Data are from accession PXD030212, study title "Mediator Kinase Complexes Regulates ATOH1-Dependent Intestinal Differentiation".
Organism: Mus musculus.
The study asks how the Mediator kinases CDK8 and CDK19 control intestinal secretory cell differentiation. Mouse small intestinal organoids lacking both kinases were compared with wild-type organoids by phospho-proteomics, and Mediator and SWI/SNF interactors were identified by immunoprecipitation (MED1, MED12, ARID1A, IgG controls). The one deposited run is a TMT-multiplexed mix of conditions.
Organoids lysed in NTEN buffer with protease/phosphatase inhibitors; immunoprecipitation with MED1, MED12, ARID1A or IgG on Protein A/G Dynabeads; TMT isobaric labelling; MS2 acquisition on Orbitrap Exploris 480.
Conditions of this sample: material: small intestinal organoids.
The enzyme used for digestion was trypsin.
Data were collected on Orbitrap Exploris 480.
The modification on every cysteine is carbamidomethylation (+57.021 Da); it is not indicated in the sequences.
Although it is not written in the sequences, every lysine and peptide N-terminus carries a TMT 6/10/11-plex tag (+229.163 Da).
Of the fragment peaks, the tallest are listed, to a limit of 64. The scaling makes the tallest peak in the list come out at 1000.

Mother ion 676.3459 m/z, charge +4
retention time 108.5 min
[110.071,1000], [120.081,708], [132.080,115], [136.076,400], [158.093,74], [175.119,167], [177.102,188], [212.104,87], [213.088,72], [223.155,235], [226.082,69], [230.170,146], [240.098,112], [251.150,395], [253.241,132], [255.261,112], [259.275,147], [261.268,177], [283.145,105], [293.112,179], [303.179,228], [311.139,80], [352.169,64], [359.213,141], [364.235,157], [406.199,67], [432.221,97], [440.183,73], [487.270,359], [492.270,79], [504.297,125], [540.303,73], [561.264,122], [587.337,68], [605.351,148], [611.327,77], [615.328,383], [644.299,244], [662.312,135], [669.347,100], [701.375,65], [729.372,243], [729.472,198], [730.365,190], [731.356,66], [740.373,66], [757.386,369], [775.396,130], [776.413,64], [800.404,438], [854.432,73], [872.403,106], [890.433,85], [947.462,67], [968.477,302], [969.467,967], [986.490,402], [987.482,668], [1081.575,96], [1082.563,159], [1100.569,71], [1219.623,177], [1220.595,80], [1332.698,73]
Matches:
1. EQQNAFYEILHLPN(+0.98)LTEEQR: 0.80
2. something unlisted: 0.20
Ions assigned:
[110.071,1000] H immonium, [120.081,708] F immonium, [132.080,115] none, [136.076,400] Y immonium, [158.093,74] y(1)-NH3, [175.119,167] y(1), [177.102,188] none, [212.104,87] none, [213.088,72] int(PN(+0.98)), [223.155,235] int(LH-CO), [226.082,69] none, [230.170,146] whole tag, [240.098,112] none, [251.150,395] int(LH), [253.241,132] none, [255.261,112] none, [259.275,147] none, [261.268,177] none, [283.145,105] int(FY-CO), [293.112,179] int(YE), [303.179,228] y(2), [311.139,80] int(FY), [352.169,64] none, [359.213,141] b(1), [364.235,157] int(ILH), [406.199,67] int(YEI), [432.221,97] y(3), [440.183,73] int(FYE), [487.270,359] b(2), [492.270,79] none, [504.297,125] none, [540.303,73] none, [561.264,122] y(4), [587.337,68] a(3), [605.351,148] none, [611.327,77] none, [615.328,383] b(3), [644.299,244] y(5)-H2O, [662.312,135] y(5), [669.347,100] none, [701.375,65] a(4), [729.372,243] b(4), [729.472,198] none, [730.365,190] none, [731.356,66] none, [740.373,66] none, [757.386,369] y(6)-H2O, [775.396,130] y(6), [776.413,64] none, [800.404,438] b(5), [854.432,73] none, [872.403,106] y(7)-H2O, [890.433,85] y(7), [947.462,67] b(6), [968.477,302] none, [969.467,967] y(8)-H2O, [986.490,402] none, [987.482,668] y(8), [1081.575,96] none, [1082.563,159] y(9)-H2O, [1100.569,71] y(9), [1219.623,177] y(10)-H2O, [1220.595,80] y(10)-NH3, [1332.698,73] y(11)-H2O